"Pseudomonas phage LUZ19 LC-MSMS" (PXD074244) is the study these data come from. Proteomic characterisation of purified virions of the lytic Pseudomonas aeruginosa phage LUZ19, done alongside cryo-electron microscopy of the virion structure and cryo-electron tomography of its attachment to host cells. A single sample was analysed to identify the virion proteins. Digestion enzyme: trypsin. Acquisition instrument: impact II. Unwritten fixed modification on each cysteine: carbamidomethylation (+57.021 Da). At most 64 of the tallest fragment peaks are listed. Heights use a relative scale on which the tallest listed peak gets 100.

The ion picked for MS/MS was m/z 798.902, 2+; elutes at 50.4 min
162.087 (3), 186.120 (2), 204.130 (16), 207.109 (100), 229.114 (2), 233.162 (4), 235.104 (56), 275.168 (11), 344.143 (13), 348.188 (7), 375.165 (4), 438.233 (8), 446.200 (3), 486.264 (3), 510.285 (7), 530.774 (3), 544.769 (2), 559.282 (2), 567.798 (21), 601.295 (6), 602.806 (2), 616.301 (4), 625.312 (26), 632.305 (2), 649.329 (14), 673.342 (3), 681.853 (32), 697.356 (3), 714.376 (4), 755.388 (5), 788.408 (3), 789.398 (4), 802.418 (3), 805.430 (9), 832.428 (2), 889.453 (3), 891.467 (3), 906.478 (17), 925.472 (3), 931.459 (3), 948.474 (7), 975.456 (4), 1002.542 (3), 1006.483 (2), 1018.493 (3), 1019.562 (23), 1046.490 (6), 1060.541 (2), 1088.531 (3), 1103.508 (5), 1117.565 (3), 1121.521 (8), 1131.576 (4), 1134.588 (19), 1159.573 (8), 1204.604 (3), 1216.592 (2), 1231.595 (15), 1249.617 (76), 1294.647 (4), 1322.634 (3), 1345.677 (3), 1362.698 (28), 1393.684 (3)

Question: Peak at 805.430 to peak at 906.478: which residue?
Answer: Taking the difference yields 101.048, in agreement with threonine (T), residue mass 101.048.

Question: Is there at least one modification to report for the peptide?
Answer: Yes. On the peptide: deamidation on N4.

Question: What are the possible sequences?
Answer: SFLN(+0.98)DLTRPNYAGK
Match confidence: almost certain, 99%

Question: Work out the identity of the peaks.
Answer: b2+ = 235.10 | y3+ = 275.17 | internal-LN(+0.98)D = 344.14 | b3+ = 348.19 | internal-PNY = 375.17 | y4+ = 438.23 | internal-PNYA = 446.20 | internal-DLTR = 486.26 | y9++ = 510.29 | y10-NH3++ = 559.28 | y10++ = 567.80 | y11-H2O++ = 616.30 | y11++ = 625.31 | y6-NH3+ = 632.31 | y6+ = 649.33 | y12-NH3++ = 673.34 | y12++ = 681.85 | y13++ = 755.39 | y7-NH3+ = 788.41 | y7+ = 805.43 | y8-NH3+ = 889.45 | y8+ = 906.48 | b8+ = 948.47 | y9-NH3+ = 1002.54 | y9+ = 1019.56 | y10-NH3+ = 1117.57 | a10+ = 1131.58 | y10+ = 1134.59 | b10+ = 1159.57 | y11-H2O+ = 1231.60 | y11+ = 1249.62 | a11+ = 1294.65 | b11+ = 1322.63 | y12-NH3+ = 1345.68 | y12+ = 1362.70 | b12+ = 1393.68

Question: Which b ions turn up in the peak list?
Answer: b2, b3, b8, b10, b11 and b12.

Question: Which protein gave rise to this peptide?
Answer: Major capsid protein (gp32, A9J7B7), residues 2 to 15.

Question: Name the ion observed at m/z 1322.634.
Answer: At m/z 1322.634: b11+, corresponding to the first 11 residues (SFLNDLTRPNY), charge 1+.